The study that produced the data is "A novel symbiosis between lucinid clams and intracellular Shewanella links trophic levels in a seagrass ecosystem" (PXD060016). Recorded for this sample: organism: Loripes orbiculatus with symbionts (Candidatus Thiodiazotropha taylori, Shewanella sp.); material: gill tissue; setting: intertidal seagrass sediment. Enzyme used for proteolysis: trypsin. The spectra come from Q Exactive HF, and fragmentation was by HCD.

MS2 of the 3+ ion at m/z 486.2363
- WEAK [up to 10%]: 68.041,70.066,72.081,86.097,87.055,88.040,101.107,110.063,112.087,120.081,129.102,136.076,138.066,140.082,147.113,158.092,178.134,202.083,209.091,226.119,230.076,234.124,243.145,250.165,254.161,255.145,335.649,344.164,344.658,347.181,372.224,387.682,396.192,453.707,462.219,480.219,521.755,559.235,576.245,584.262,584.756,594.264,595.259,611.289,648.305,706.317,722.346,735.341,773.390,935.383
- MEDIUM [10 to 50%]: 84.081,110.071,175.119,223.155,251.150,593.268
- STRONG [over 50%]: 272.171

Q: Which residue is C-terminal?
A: R, that is, arginine.

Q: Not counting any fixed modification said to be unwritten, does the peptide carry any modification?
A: No modifications to list.

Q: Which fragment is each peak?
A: 175.119 = y1, 272.171 = y2, 648.305 = y5, 735.341 = y6, 251.150 = b2, 480.219 = b4, 594.264 = b5, 462.219 = b8++, 593.268 = b10++, 158.092 = y1-NH3, 254.161 = y2-H2O, 255.145 = y2-NH3, 595.259 = y10-NH3++, 347.181 = b3-H2O, 576.245 = b5-H2O, 396.192 = b7-H2O++, 453.707 = b8-NH3++, 584.262 = b10-H2O++, 584.756 = b10-NH3++, 223.155 = a2, 202.083 = internal SN, 230.076 = internal ND, 243.145 = internal NK, 70.066 = P immonium, 84.081 = K-NH3 immonium, 86.097 = L/I immonium, 87.055 = N immonium, 88.040 = D immonium, 101.107 = K immonium, 110.071 = H immonium, 112.087 = R-NH3 immonium, 120.081 = F immonium

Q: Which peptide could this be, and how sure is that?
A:
1. HLNDNKSNFDPR, high, 99%